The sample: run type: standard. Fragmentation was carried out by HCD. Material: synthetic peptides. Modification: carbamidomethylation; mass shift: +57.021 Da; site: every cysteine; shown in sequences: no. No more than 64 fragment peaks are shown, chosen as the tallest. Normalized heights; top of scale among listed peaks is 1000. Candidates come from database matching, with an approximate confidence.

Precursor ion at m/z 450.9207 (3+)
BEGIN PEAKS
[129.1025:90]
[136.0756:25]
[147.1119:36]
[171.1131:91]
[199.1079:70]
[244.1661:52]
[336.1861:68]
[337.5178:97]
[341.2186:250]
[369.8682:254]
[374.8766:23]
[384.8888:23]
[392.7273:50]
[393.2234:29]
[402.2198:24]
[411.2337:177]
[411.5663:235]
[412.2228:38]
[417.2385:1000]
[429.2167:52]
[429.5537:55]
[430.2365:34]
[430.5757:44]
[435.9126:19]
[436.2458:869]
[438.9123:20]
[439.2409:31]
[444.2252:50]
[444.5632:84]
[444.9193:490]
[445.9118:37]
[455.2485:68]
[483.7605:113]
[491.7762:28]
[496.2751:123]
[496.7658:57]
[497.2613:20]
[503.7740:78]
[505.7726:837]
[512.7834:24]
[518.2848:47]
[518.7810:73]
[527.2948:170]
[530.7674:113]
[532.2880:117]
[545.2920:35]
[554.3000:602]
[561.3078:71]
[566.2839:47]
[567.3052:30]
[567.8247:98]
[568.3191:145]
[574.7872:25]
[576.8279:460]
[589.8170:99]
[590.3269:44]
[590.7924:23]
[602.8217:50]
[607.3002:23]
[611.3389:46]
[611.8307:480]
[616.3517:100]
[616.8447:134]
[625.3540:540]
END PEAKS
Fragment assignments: 129.1025 (y1-18), 147.1119 (y1), 171.1131 (y3^2), 199.1079 (b2), 244.1661 (y2), 341.2186 (y3), 384.8888 (y10^3), 392.7273 (b7^2), 417.2385 (y11^3), 444.9193 (parent-18^3), 496.7658 (b9-18^2), 497.2613 (b9-17^2), 505.7726 (b9^2), 518.2848 (y9-18^2), 518.7810 (y9-17^2), 527.2948 (y9^2), 545.2920 (b10-18^2), 554.3000 (b10^2), 567.8247 (y10-18^2), 568.3191 (y10-17^2), 576.8279 (y10^2), 602.8217 (b11^2), 616.3517 (y11-18^2), 616.8447 (y11-17^2), 625.3540 (y11^2)
Match: TPVSSRRPEPPK
Conf.: 99%
Theoretical neutral mass: 1349.7415 Da
Precursor error: -0.9 ppm
Intensity explained: 59%
Cleavages seen: 7 of 11
Observed mass: 1349.740 Da
Order not shown by the fragments: S4-R7, P8-E9